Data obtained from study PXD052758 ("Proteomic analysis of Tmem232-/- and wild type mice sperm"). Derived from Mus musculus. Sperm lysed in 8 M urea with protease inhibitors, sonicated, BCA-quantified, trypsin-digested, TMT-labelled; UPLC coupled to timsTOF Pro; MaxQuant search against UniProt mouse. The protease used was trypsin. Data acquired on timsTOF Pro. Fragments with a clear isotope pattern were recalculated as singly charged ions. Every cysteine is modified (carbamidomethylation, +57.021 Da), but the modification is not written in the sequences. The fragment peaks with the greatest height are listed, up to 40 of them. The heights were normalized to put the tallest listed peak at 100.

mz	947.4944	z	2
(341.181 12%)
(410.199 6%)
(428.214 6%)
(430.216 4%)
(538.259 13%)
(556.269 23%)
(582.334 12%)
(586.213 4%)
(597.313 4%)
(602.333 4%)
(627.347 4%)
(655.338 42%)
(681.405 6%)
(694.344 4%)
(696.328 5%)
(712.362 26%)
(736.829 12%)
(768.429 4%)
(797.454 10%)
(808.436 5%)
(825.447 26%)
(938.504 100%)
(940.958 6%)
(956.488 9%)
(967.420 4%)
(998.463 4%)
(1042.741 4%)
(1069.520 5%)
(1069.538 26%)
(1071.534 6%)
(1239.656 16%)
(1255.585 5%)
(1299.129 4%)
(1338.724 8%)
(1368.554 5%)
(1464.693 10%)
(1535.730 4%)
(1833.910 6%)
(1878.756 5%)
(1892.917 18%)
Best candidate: [Delta:H(2)C(2)]-SGLGSQVGLMP[Oxidation]GSVGPVGPR
Reliability: 90%
Other candidates: none found
Modified residues: an acetaldehyde adduct on the N-terminus and oxidation on P11
Organism: Mus musculus
Order taken from the database: S1-G4, G15-R20
Interpreted peaks: [(341.181, "b4"), (410.199, "b5-H2O"), (428.214, "b5"), (538.259, "b6-H2O"), (556.269, "b6"), (582.334, "y6"), (627.347, "a7"), (655.338, "b7"), (681.405, "y7"), (694.344, "b8-H2O"), (712.362, "b8"), (768.429, "y8"), (797.454, "a9"), (825.447, "b9"), (938.504, "y10"), (956.488, "b10"), (1069.538, "b11"), (1239.656, "y13"), (1338.724, "y14")]